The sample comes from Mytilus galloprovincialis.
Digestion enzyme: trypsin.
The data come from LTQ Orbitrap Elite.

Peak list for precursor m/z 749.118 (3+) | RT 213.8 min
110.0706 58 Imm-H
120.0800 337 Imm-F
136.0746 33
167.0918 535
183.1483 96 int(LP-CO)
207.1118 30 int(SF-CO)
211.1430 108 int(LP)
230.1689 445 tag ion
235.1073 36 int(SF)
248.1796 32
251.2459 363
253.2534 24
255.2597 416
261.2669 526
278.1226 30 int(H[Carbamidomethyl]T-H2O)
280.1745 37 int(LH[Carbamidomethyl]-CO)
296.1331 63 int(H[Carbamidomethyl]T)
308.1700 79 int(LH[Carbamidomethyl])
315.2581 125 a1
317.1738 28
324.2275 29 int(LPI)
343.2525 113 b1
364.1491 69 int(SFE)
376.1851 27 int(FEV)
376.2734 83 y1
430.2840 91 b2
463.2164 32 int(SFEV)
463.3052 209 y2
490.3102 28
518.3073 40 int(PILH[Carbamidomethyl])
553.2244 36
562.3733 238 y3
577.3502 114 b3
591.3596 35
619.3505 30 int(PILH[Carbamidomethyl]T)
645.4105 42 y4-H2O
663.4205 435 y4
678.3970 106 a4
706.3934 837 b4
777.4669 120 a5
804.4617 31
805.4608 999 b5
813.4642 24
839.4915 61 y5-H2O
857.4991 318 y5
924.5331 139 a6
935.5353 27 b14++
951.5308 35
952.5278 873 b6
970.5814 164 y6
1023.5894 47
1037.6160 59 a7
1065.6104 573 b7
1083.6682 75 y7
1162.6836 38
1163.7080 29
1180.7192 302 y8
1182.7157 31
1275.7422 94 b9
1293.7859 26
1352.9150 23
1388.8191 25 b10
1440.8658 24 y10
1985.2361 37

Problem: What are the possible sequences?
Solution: [TMT6plex]-ISFEVFLPILH[Carbamidomethyl]TVSK[TMT6plex] (confidence 90%)

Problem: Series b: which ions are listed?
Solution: b1, b2, b3, b4, b5, b6, b7, b9, b10 and b14.

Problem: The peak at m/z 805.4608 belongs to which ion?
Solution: Identity of m/z 805.4608: b5 - the first 5 residues (ISFEV), charge 1+.